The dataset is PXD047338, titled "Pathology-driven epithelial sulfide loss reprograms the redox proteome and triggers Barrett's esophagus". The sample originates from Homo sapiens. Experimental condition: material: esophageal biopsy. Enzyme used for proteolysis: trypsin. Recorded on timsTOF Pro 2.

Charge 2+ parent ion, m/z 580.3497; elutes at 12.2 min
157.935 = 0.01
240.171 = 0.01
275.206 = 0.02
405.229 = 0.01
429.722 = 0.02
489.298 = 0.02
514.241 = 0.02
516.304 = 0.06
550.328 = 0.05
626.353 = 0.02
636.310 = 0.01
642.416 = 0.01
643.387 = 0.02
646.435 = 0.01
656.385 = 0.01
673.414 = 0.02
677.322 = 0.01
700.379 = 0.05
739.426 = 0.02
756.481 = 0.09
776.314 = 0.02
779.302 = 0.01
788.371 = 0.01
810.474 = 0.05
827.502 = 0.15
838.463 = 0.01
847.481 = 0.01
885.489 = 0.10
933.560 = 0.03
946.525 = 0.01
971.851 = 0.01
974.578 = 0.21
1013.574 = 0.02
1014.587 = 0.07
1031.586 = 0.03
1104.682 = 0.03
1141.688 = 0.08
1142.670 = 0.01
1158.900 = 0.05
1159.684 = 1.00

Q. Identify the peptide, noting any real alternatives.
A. GKFAIRPDKK
How sure: very high

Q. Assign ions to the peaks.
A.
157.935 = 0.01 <?>
240.171 = 0.01 <?>
275.206 = 0.02 <y2>
405.229 = 0.01 <?>
429.722 = 0.02 <?>
489.298 = 0.02 <?>
514.241 = 0.02 <?>
516.304 = 0.06 <?>
550.328 = 0.05 <?>
626.353 = 0.02 <y5-NH3>
636.310 = 0.01 <?>
642.416 = 0.01 <?>
643.387 = 0.02 <y5>
646.435 = 0.01 <?>
656.385 = 0.01 <b6-NH3>
673.414 = 0.02 <b6>
677.322 = 0.01 <?>
700.379 = 0.05 <?>
739.426 = 0.02 <?>
756.481 = 0.09 <y6>
776.314 = 0.02 <?>
779.302 = 0.01 <?>
788.371 = 0.01 <?>
810.474 = 0.05 <y7-NH3>
827.502 = 0.15 <y7>
838.463 = 0.01 <?>
847.481 = 0.01 <?>
885.489 = 0.10 <b8>
933.560 = 0.03 <?>
946.525 = 0.01 <?>
971.851 = 0.01 <?>
974.578 = 0.21 <y8>
1013.574 = 0.02 <b9>
1014.587 = 0.07 <?>
1031.586 = 0.03 <?>
1104.682 = 0.03 <?>
1141.688 = 0.08 <?>
1142.670 = 0.01 <?>
1158.900 = 0.05 <?>
1159.684 = 1.00 <precursor>

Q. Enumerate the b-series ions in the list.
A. b6, b8 and b9.